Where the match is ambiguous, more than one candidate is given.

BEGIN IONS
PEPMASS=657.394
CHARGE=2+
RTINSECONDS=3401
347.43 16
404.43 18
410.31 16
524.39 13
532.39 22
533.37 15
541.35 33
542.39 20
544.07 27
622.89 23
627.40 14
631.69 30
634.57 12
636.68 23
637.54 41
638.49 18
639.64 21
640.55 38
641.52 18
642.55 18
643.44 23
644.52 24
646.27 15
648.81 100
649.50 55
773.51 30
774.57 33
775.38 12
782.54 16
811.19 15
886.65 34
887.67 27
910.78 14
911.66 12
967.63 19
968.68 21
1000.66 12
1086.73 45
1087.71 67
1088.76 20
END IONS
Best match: NISLLIQQGTVK
Confidence in the match: 0.99
Modifications: none
Elemental formula: C58H104N16O18
Bond coverage: 6 of 11
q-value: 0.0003
Taxon: Mus musculus
Precursor neutral mass: 1312.773 Da
Stretches of unproven order: N1-I2, S3-L4, I6-Q7, T10-K12
Fragment matches: parent-H2O++ 648.81 | y10 1086.73 | y8 886.65 | b5 541.35 | y7 773.51 | y10++ 544.07 | y6-NH3 643.44 | y5 532.39 | b9 967.63 | y4 404.43 | b4-H2O 410.31 | y3 347.43 | b7 782.54 | b5-NH3 524.39

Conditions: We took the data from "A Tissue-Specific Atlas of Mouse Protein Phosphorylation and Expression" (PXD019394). This sample is of Mus musculus origin. Sample conditions: run type: fraction series; material: brain; extract: whole proteome, in-gel tryptic digest; fraction: 1. Digestion protease: trypsin. Acquired on LTQ Orbitrap with CID. MS2 resolution: low (0.5 m/z tolerance).